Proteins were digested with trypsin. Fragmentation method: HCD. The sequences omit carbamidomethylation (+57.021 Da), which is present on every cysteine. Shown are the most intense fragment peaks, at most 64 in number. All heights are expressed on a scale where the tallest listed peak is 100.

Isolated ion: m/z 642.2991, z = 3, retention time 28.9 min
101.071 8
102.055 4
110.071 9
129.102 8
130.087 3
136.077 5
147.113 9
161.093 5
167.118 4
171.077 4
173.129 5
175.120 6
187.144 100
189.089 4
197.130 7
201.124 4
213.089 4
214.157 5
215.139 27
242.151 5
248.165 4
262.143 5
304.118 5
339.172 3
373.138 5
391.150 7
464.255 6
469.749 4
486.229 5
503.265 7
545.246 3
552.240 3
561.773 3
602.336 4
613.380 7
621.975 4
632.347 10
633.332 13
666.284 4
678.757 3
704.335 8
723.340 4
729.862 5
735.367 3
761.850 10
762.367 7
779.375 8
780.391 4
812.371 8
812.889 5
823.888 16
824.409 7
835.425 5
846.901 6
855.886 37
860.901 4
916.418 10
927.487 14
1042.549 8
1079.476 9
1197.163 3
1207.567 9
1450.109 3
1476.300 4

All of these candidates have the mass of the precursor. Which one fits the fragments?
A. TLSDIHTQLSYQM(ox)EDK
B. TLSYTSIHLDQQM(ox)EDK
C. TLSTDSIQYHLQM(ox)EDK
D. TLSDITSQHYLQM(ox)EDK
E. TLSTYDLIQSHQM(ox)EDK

It's C: TLSTDSIQYHLQM(ox)EDK. The counts of b and y ions that match are 6 for A, 6 for B, 11 for C, 8 for D and 7 for E.

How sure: very likely
Fragment assignments: 101.071 (immonium Q), 102.055 (immonium E), 110.071 (immonium H), 129.102 (y1-H2O), 130.087 (y1-NH3), 136.077 (immonium Y), 147.113 (y1), 161.093 (int(ST-CO)), 171.077 (int(ST-H2O)), 173.129 (int(LS-CO)), 187.144 (a2), 189.089 (int(ST)), 197.130 (b2-H2O), 201.124 (int(LS)), 214.157 (int(IQ-CO)), 215.139 (b2), 242.151 (int(IQ)), 262.143 (y2), 391.150 (int(STDS)), 666.284 (y5), 704.335 (y11++), 761.850 (y12++), 779.375 (y6), 812.371 (y13++), 823.888 (b14-NH3++), 855.886 (y14++), 916.418 (y7), 1079.476 (y8)